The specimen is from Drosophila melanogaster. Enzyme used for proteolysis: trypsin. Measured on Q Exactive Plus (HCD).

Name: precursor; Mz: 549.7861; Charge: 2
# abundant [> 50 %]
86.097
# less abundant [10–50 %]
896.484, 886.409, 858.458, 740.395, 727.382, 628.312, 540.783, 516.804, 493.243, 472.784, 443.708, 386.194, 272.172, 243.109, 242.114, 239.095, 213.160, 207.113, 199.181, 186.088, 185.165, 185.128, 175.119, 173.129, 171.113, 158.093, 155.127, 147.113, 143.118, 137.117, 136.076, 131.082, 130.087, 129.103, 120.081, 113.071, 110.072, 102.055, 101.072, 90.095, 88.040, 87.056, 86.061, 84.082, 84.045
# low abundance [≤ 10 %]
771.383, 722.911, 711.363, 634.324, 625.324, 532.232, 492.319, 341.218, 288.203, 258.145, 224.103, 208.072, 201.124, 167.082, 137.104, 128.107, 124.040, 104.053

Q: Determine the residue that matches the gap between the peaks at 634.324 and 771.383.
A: Between the peaks lies a gap of 137.059, matching histidine (H), for which the residue mass is 137.059.

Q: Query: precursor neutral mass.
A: The value is 1097.558 Da, the product of (m/z − 1.00728) and 2.

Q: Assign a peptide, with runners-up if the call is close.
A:
1) LVDHLENMK, probability 0.99

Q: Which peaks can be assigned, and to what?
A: 84.045 imm E-H2O, 84.082 imm K-NH3, 86.097 imm L/I, 87.056 imm N, 88.040 imm D, 102.055 imm E, 104.053 imm M, 110.072 imm H, 129.103 y1-H2O, 130.087 y1-NH3, 147.113 y1, 185.165 a2, 213.160 b2, 386.194 y6 2+, 443.708 y7 2+, 493.243 y8 2+, 540.783 precursor-H2O 2+, 634.324 y5, 771.383 y6, 886.409 y7

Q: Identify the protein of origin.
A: ATP-dependent RNA helicase DDX47 (pths, Q9VIF6), residues 190 to 198.

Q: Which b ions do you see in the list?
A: b2.

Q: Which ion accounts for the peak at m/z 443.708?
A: The ion observed at m/z 443.708 is y7 2+. It represents the last 7 residues (DHLENMK), charge 2+.